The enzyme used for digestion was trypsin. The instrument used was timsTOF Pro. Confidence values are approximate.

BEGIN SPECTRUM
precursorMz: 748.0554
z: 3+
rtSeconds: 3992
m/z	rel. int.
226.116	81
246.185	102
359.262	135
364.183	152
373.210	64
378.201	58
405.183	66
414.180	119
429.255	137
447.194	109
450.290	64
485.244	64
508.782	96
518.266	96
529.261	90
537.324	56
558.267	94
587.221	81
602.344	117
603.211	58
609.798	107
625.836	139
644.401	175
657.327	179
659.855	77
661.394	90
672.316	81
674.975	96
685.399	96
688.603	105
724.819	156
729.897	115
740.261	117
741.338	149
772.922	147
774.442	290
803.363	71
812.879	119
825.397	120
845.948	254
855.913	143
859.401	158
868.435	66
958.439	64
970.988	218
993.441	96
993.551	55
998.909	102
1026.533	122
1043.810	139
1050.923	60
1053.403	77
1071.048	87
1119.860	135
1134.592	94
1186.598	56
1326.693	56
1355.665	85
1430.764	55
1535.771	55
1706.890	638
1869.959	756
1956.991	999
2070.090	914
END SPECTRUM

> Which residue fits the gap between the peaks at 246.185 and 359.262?
Difference 113.077, in line with leucine or isoleucine (L/I) (residue mass 113.084).

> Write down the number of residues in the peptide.
A total of 20 residues.

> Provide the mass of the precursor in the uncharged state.
The m/z less the proton mass (1.00728), all multiplied by 3, is 2241.144 Da.

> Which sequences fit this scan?
TAISYYLNKGDEINTAEIVK (99%)

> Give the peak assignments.
1956.991 y_17, 2070.090 y_18, 1869.959 y_16, 1706.890 y_15, 774.442 y_7, 359.262 y_3, 1026.533 y_18-H2O(2+), 246.185 y_2, 508.782 y_9(2+), 518.266 b_5-H2O, 1071.048 y_19(2+), 1355.665 b_12, 373.210 b_4, 1430.764 y_13

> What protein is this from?
D-alanine--D-alanine ligase (ddl, A5FGN3), residues 130 to 149.

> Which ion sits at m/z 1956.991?
The identity of the m/z 1956.991 peak is y_17: the last 17 residues (SYYLNKGDEINTAEIVK), charge 1+.

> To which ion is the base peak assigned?
The peak at m/z 1956.991 belongs to y_17, i.e. the last 17 residues (SYYLNKGDEINTAEIVK), charge 1+.

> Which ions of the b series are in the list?
b4 and b12.